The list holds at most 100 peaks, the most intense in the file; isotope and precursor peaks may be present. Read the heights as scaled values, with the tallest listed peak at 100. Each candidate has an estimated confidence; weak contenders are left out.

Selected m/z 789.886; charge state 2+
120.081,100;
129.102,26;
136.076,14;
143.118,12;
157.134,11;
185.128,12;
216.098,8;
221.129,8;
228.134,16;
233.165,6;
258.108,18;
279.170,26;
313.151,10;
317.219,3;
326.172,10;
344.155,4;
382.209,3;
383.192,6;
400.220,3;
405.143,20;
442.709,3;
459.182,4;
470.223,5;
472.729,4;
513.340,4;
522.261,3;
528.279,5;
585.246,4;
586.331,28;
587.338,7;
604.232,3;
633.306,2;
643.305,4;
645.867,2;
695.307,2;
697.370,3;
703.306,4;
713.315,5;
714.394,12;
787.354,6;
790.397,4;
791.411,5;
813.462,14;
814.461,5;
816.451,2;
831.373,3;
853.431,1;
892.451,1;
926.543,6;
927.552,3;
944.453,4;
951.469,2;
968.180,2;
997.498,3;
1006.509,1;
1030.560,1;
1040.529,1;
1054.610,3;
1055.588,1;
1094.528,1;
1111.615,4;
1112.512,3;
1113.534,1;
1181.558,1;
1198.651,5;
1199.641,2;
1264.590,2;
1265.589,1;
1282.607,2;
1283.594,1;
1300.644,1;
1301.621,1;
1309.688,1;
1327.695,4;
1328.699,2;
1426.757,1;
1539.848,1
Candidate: ALSQQDSGPLDSTFI, 0.99
Intensity explained: 40%
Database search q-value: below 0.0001
Source protein: Suppressor APC domain-containing protein 2 (Sapcd2, Q9D818)
Taxon: Mus musculus
Precursor neutral mass: 1577.757 Da
Annotated peaks: 279.170 y2 +FI, 185.128 b2 +AL, 400.220 b4 +SQ, 528.279 b5 +Q, 643.305 b6 +D, 787.354 b8 +SG, 997.498 b10 +PL, 1112.512 b11 +D, 382.209 b4-18, 383.192 b4-17, 713.315 b7-17, 1094.528 b11-18, 1181.558 b12-18, 1282.607 b13-18, 1283.594 b13-17, 157.134 a2, 326.172 internal PLD, 344.155 internal SQQ, 459.182 internal SQQD, 120.081 Imm-F

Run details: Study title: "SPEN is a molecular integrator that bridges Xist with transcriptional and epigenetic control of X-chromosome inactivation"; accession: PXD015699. organism=Mus musculus. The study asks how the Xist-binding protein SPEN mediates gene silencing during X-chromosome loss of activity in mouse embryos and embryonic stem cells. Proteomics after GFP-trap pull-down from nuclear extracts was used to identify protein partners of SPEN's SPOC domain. Experimental condition: material: nuclear extract; extract: GFP-trap immunoprecipitate. Peptides were produced with trypsin as the protease. Fragment spectra were generated by HCD and measured on Q Exactive HF-X.